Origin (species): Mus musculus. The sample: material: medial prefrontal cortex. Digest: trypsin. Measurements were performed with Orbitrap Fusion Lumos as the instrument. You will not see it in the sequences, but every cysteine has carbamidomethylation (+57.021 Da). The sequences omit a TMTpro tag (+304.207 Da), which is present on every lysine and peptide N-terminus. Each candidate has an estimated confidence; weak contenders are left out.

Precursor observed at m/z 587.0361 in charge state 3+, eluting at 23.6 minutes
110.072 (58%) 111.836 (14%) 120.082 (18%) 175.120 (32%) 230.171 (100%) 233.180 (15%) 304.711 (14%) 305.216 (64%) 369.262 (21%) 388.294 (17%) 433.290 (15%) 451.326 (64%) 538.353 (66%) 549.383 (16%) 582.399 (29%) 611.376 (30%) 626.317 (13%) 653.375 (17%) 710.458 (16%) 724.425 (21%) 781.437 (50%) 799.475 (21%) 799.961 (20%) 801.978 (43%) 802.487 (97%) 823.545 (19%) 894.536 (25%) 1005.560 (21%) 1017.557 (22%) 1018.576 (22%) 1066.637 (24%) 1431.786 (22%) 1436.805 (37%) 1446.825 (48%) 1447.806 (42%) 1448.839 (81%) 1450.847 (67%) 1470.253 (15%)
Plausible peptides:
1. KQLGADSK	near certain
Modified residues: only the fixed ones
Molecular formula: C59[13C]21H138N14[15N]6O22
Theoretical neutral mass: 1758.0821 Da
Bond coverage: 7 of 7
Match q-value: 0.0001
Protein: G protein-regulated inducer of neurite outgrowth 3 (Gprin3, Q8BWS5)
Position in protein: 652-659
Taxon: Mus musculus
Measured neutral mass: 1758.086 Da
Order not fixed by the main ion series: none
Marked peaks: intact tag (305.216), b1++ (369.262), b2++ (433.290), y1 (451.326), y2 (538.353), b6++ (611.376), y3 (653.375), y4 (724.425), y5 (781.437), y6 (894.536), y7-NH3 (1005.560)